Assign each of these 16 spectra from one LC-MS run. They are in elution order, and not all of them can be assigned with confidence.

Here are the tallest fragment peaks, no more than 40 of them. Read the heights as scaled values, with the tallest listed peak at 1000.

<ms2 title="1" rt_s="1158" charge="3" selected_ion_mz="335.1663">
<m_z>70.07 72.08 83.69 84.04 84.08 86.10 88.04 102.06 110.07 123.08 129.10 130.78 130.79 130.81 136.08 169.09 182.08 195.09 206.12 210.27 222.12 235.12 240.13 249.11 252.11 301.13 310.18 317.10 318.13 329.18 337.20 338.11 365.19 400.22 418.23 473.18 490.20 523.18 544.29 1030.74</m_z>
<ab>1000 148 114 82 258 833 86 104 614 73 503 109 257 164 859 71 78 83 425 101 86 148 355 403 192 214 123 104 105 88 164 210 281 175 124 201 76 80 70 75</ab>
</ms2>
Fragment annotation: {"y4": 418.23, "b2 +YH": 301.13, "b4 +DG": 473.18, "y4-H2O": 400.22, "internal EKA": 329.18, "Imm-E-H2O": 84.04, "Imm-K-NH3": 84.08, "Imm-L/I": 86.10, "Imm-D": 88.04, "Imm-E": 102.06, "Imm-H": 110.07, "Imm-Y": 136.08}
Assignment: YHDGIEKAA [90%]
Mods: none; Error: +0.0 ppm; Explained intensity: 39%; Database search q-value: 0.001

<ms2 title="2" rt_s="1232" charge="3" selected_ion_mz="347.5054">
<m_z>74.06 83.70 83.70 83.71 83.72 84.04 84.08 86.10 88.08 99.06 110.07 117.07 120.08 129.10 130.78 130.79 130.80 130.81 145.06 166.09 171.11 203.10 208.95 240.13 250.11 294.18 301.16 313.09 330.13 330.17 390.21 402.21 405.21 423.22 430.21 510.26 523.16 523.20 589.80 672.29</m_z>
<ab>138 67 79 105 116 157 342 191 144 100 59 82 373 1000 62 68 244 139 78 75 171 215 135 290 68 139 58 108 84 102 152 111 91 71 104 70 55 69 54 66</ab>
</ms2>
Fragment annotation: {"y1 +F": 166.09, "y2 +K": 294.18, "y3 +E": 423.22, "y4 +S": 510.26, "b2 +GS": 145.06, "b3 +R": 301.16, "b4 +E": 430.21, "y3-H2O": 405.21, "a2": 117.07, "a4": 402.21, "Imm-T": 74.06, "Imm-E-H2O": 84.04, "Imm-K-NH3": 84.08, "Imm-F": 120.08}
Assignment: GSRETSEKF [99%]
Mods: none; Error: +0.9 ppm; Explained intensity: 32%; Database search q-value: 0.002

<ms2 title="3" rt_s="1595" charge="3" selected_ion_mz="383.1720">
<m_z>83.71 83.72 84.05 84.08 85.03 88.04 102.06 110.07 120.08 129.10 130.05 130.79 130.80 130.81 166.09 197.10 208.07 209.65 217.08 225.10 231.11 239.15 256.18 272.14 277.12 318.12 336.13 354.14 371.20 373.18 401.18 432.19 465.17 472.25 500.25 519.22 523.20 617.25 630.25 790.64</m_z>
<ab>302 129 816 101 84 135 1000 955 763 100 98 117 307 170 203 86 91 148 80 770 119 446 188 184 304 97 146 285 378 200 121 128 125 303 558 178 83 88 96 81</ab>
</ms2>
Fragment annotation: {"y1 +F": 166.09, "y3 +HE": 432.19, "y4 +S": 519.22, "b2 +VR": 256.18, "b3 +D": 371.20, "b4 +E": 500.25, "y2-H2O": 277.12, "y5-H2O": 630.25, "b2-NH3": 239.15, "a4": 472.25, "internal ESH-H2O": 336.13, "internal ESH": 354.14, "internal RDE": 401.18, "Imm-E-H2O": 84.05, "Imm-D": 88.04, "Imm-E": 102.06, "Imm-H": 110.07, "Imm-F": 120.08}
Assignment: VRDEESHEF [99%]
Mods: none; Error: +0.0 ppm; Explained intensity: 66%; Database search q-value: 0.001

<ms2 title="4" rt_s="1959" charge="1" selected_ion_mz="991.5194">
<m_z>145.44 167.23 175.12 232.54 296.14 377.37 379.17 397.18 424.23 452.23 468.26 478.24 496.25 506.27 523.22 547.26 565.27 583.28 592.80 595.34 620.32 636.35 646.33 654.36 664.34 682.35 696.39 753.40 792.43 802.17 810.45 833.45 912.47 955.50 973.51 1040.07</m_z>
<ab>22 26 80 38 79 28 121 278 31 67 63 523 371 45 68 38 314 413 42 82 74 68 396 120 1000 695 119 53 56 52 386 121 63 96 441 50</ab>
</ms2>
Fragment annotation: {"y5": 595.34, "y6 +T": 696.39, "y7 +H": 833.45, "b3 +GTH": 296.14, "b4 +T": 397.18, "b5 +V": 496.25, "b6 +S": 583.28, "b7 +V": 682.35, "b8 +K": 810.45, "b4-H2O": 379.17, "b5-H2O": 478.24, "b6-H2O": 565.27, "b7-H2O": 664.34, "b8-H2O": 792.43, "a5": 468.26, "a7": 654.36, "precursor-H2O": 973.51}
Assignment: GTHTVSVKY [99%]
Mods: none; Error: -1.3 ppm; Explained intensity: 79%; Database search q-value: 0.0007

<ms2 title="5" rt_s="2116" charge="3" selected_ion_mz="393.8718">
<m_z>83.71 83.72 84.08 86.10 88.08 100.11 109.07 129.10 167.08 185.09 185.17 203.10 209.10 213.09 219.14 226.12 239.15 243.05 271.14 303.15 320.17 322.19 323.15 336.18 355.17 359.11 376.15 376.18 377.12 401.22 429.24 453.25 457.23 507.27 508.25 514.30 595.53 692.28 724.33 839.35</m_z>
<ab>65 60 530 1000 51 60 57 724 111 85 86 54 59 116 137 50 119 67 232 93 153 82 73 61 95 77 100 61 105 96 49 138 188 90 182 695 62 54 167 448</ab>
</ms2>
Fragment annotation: {"y2 +RF": 322.19, "y4 +AD": 508.25, "y6 +SE": 724.33, "y7 +D": 839.35, "a2": 185.17, "Imm-K-NH3": 84.08, "Imm-L/I": 86.10}
Assignment: IVKDSEADRF [90%]
Mods: none; Error: +0.4 ppm; Explained intensity: 37%; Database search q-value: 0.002

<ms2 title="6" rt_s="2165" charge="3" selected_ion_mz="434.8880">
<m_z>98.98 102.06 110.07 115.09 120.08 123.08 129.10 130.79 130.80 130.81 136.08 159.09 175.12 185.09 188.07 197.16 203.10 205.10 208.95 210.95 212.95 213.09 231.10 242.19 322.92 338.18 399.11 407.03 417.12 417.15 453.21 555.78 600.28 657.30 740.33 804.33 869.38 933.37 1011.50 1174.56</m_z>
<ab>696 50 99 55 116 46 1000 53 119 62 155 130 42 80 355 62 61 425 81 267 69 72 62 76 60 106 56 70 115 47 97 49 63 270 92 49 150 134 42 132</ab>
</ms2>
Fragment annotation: {"y2 +RY": 338.18, "y3 +D": 453.21, "y4 +F": 600.28, "y5 +G": 657.30, "y6 +M(ox)": 804.33, "y7 +E": 933.37, "y9 +LK": 1174.56, "b2 +KL": 242.19, "y6-CH4SO": 740.33, "y7-CH4SO": 869.38, "Imm-E": 102.06, "Imm-F": 120.08, "Imm-Y": 136.08}
Assignment: KLKEM(ox)GFDRY [99%]
Mods: oxidation on M5; Error: -1.3 ppm; Explained intensity: 26%; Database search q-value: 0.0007

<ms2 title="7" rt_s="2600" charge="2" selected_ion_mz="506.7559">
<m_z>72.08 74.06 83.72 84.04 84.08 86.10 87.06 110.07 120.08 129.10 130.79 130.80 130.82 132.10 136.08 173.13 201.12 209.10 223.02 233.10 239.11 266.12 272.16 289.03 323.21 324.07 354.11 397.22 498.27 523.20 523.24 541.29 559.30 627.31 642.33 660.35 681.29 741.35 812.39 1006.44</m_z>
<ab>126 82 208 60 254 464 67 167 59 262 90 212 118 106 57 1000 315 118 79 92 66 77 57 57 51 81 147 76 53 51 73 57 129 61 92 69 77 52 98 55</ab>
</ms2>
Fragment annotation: {"y1 +L": 132.10, "y3 +HQ": 397.22, "y4 +T": 498.27, "y5 +E": 627.31, "y6 +N": 741.35, "y7 +A": 812.39, "b2 +SL": 201.12, "b3 +A": 272.16, "a2": 173.13, "internal TH": 239.11, "internal HQ": 266.12, "Imm-T": 74.06, "Imm-E-H2O": 84.04, "Imm-L/I": 86.10, "Imm-N": 87.06, "Imm-H": 110.07}
Assignment: SLANETHQL [99%]
Mods: none; Error: -1.3 ppm; Explained intensity: 52%; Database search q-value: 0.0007

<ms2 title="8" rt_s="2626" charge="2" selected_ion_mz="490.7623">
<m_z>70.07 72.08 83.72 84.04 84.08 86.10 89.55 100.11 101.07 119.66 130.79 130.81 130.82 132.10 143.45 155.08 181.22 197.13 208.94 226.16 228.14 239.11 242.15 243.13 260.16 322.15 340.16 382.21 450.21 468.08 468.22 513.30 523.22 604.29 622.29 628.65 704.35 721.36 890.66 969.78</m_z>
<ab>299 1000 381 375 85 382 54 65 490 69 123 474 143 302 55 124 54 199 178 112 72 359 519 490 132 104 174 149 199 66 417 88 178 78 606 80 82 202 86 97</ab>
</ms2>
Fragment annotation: {"y1 +L": 132.10, "y2 +Q": 260.16, "y5 +PGV": 513.30, "b2 +TH": 239.11, "b3 +T": 340.16, "b4 +Q": 468.22, "b6 +PG": 622.29, "b7 +V": 721.36, "y2-H2O": 242.15, "y2-NH3": 243.13, "b3-H2O": 322.15, "b4-H2O": 450.21, "b6-H2O": 604.29, "internal PG": 155.08, "internal VQ": 228.14, "internal QPGV": 382.21, "Imm-P": 70.07, "Imm-V": 72.08, "Imm-Q-NH3": 84.04, "Imm-L/I": 86.10, "Imm-Q": 101.07}
Assignment: THTQPGVQL [99%]
Mods: none; Error: +1.4 ppm; Explained intensity: 72%; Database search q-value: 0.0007

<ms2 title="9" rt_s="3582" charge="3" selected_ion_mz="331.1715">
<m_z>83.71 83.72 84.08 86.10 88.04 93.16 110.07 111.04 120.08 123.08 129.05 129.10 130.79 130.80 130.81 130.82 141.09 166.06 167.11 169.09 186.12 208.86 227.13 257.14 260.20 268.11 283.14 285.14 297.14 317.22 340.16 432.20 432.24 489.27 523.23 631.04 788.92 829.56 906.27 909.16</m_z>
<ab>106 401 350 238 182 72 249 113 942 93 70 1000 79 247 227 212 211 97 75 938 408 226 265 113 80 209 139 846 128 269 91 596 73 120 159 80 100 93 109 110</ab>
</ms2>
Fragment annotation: {"y2 +KL": 260.20, "y3 +G": 317.22, "y4 +D": 432.24, "y5 +G": 489.27, "b2 +FH": 285.14, "b3 +F": 432.20, "a2": 257.14, "Imm-K-NH3": 84.08, "Imm-L/I": 86.10, "Imm-D": 88.04, "Imm-H": 110.07, "Imm-F": 120.08}
Assignment: FHFAGDGKL [99%]
Mods: none; Error: +0.4 ppm; Explained intensity: 40%; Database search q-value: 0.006

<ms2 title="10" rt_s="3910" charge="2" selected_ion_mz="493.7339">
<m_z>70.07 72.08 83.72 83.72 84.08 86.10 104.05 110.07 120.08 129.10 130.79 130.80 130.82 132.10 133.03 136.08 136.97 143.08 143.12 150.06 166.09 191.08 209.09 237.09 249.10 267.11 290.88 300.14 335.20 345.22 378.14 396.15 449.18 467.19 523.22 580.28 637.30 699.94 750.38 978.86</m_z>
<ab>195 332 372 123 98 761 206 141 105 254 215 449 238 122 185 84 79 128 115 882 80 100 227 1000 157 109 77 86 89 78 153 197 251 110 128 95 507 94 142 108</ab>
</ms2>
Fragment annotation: {"y1 +M": 150.06, "y2 +S": 237.09, "b2 +EH": 267.11, "b3 +E": 396.15, "b4 +A": 467.19, "b5 +L": 580.28, "b6 +G": 637.30, "b7 +I": 750.38, "b2-H2O": 249.10, "b3-H2O": 378.14, "b4-H2O": 449.18, "Imm-L/I": 86.10, "Imm-M": 104.05, "Imm-H": 110.07}
Assignment: EHEALGISM [99%]
Mods: none; Error: -0.6 ppm; Explained intensity: 53%; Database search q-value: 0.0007

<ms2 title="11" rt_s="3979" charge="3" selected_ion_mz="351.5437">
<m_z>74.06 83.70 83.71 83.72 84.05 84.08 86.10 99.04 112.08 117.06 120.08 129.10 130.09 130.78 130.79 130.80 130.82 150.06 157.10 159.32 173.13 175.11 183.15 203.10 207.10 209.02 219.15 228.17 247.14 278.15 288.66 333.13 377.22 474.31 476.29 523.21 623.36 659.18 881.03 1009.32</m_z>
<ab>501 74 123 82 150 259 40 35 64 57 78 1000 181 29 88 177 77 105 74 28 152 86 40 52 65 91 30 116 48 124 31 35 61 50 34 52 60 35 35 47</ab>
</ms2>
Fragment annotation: {"y1 +M": 150.06, "y2 +K": 278.15, "y3 +V": 377.22, "y4 +V": 476.29, "y5 +F": 623.36, "b2 +TT": 203.10, "a1": 74.06, "a2": 175.11, "internal VKFV": 474.31, "Imm-K-NH3": 84.08, "Imm-F": 120.08}
Assignment: TTVKFVVKM [99%]
Mods: none; Error: -0.7 ppm; Explained intensity: 32%; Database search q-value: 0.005

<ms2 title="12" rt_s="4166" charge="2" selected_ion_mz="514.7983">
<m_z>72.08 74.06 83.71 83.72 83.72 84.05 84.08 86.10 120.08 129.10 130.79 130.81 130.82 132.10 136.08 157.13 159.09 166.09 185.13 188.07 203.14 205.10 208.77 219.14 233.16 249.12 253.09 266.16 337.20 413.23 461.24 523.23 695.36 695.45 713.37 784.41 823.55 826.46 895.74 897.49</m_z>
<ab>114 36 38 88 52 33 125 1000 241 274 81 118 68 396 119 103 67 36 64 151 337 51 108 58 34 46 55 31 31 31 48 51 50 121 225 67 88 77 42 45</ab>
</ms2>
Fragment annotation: {"y1 +L": 132.10, "y2 +A": 203.14, "b2 +KH": 266.16, "b3 +A": 337.20, "b6 +QTF": 713.37, "b7 +I": 826.46, "b8 +A": 897.49, "y2-H2O": 185.13, "b6-H2O": 695.36, "internal TF": 249.12, "Imm-T": 74.06, "Imm-Q-NH3": 84.05, "Imm-K-NH3": 84.08, "Imm-L/I": 86.10, "Imm-F": 120.08}
Assignment: KHAQTFIAL [50%]; alternatively KHAQTFLAL [50%]
Mass alone cannot separate the I and L versions.

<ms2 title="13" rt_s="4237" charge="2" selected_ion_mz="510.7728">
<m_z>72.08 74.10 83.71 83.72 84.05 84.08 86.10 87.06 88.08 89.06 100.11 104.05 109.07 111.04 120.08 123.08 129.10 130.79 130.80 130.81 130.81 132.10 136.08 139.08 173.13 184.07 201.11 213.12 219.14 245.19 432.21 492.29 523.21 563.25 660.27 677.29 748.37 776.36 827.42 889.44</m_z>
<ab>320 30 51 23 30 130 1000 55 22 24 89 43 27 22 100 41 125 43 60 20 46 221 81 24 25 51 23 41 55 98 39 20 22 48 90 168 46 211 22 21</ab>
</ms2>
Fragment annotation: {"y1 +I": 132.10, "y2 +L": 245.19, "b4": 432.21, "b5 +M": 563.25, "b6 +N": 677.29, "b7 +V": 776.36, "b8 +L": 889.44, "b6-NH3": 660.27, "a7": 748.37, "Imm-V": 72.08, "Imm-E-H2O": 84.05, "Imm-K-NH3": 84.08, "Imm-L/I": 86.10, "Imm-N": 87.06, "Imm-M": 104.05}
Assignment: KSSEMNVLI [99%]
Mods: none; Error: -1.1 ppm; Explained intensity: 70%; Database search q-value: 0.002

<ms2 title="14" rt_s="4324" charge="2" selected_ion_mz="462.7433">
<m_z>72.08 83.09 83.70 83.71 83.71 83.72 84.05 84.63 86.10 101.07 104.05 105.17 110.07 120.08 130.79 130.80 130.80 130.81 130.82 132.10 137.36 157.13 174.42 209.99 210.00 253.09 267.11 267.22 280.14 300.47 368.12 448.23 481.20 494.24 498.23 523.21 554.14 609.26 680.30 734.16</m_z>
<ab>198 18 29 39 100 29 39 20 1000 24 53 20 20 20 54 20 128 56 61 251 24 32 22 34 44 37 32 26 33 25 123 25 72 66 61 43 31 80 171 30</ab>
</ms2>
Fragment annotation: {"y1 +L": 132.10, "b2 +DH": 253.09, "b3 +D": 368.12, "b4 +L": 481.20, "b5 +Q": 609.26, "b6 +A": 680.30, "internal HDLQ": 494.24, "Imm-Q-NH3": 84.05, "Imm-L/I": 86.10, "Imm-Q": 101.07, "Imm-H": 110.07}
Assignment: DHDLQAIL [99%]
Mods: none; Error: +0.9 ppm; Explained intensity: 59%; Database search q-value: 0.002

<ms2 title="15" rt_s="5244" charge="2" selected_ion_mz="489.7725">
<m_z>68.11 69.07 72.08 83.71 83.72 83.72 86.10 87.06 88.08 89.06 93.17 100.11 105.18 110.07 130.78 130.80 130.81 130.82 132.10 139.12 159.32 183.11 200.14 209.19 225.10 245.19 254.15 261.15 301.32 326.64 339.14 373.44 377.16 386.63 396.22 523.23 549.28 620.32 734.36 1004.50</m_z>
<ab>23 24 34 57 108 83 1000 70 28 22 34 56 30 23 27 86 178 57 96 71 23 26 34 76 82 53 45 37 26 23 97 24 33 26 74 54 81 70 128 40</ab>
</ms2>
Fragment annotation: {"y1 +L": 132.10, "y2 +I": 245.19, "b2 +SH": 225.10, "b3 +N": 339.14, "b5 +PL": 549.28, "b6 +A": 620.32, "b7 +N": 734.36, "internal NPLA": 396.22, "Imm-L/I": 86.10, "Imm-N": 87.06, "Imm-H": 110.07}
Assignment: SHNPLANIL [99%]
Mods: none; Error: +1.0 ppm; Explained intensity: 56%; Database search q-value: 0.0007

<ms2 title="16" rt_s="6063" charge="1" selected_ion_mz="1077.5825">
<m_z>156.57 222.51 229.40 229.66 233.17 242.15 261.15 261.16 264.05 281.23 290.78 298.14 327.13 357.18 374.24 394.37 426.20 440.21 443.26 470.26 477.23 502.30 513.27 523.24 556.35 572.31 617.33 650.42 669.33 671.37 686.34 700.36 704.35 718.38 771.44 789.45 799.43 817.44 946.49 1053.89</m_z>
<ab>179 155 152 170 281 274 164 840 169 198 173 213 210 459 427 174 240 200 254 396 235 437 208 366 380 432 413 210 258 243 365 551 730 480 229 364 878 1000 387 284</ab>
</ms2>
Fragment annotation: {"y2 +EL": 261.15, "y6": 704.35, "b2 +FL": 261.16, "b3 +L": 374.24, "b4 +Q": 502.30, "b5 +D": 617.33, "b6 +T": 718.38, "b7 +V": 817.44, "b8 +E": 946.49, "y6-H2O": 686.34, "b6-H2O": 700.36, "b7-H2O": 799.43, "a2": 233.17, "a7": 789.45, "internal LQ": 242.15, "internal LQD": 357.18, "internal LLQD": 470.26}
Assignment: FLLQDTVEL [99%]
Mods: none; Error: -0.1 ppm; Explained intensity: 61%; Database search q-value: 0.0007

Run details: Sample: Homo sapiens. The sample: material: leukemic blasts; clinical group: acute myeloid leukemia; extract: MHC class I peptides. The samples were not digested with a protease. Acquisition instrument: Q Exactive HF.